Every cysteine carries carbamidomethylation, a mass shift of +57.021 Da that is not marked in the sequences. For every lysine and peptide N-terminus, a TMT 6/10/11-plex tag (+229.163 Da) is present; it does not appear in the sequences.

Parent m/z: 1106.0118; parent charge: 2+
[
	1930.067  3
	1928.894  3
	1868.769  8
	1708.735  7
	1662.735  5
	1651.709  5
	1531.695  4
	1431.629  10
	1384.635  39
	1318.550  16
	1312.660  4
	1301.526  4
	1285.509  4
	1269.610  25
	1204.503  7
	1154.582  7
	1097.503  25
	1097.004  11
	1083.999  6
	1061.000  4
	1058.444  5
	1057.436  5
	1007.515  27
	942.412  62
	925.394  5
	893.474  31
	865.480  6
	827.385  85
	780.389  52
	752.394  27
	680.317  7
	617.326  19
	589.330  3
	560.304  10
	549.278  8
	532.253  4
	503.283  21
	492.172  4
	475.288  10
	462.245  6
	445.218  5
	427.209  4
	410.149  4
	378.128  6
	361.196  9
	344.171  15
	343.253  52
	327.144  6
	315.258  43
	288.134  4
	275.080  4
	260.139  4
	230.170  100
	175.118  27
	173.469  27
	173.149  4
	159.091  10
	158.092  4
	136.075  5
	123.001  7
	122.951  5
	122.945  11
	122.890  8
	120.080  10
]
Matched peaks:
230.170: tag ion
827.385: y6
942.412: y7
780.389: b5
343.253: b1
315.258: a1
1384.635: b10
893.474: b6
175.118: y1
1007.515: b7
752.394: a5
1269.610: b9
1097.503: parent-NH3++
503.283: b2
617.326: b4
1318.550: y10
344.171: y2-NH3
1097.004: parent-H2O++
560.304: b3
475.288: a2
159.091: imm. W
1431.629: y11
120.080: imm. F
361.196: y2
549.278: y4
1868.769: y15
1708.735: y14
1204.503: y9
680.317: y5
1154.582: b8
462.245: y3
378.128: internal-FDD
865.480: a6
445.218: y3-NH3
136.075: imm. Y
1058.444: y8 isotope
1651.709: y13
1057.436: y8
1662.735: b12
1301.526: y10-NH3
492.172: internal-NFDD
1531.695: b11
260.139: internal-TW-CO
532.253: y4-NH3
288.134: internal-TW
275.080: internal-CGG
158.092: y1-NH3
589.330: a4
Match: ICGGYINFDDFMSTWR - almost certain, 99%
Chemical formula: C97[13C]4H144N23[15N]O28S2; Monoisotopic mass: 2210.0128 Da; Error: -1.7 ppm; Backbone bonds with an ion: 15 of 15; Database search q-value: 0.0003; Organism: Chaetomium thermophilum; Precursor neutral mass: 2210.009 Da; Residues whose order the peaks leave open: none

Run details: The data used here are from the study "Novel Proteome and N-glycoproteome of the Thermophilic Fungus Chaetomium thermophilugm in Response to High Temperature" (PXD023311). The sample material stems from Thermochaetoides thermophila. Sample conditions: strain: CGMCC 3.17990; material: mycelium; medium: CCM medium; time: 3 days growth; temperature: 30, 50 and 55 °C mixed in one TMT set; fraction: 1. Digestion: trypsin. The peptide ions were fragmented by HCD; the mass spectrometer was Q Exactive Plus.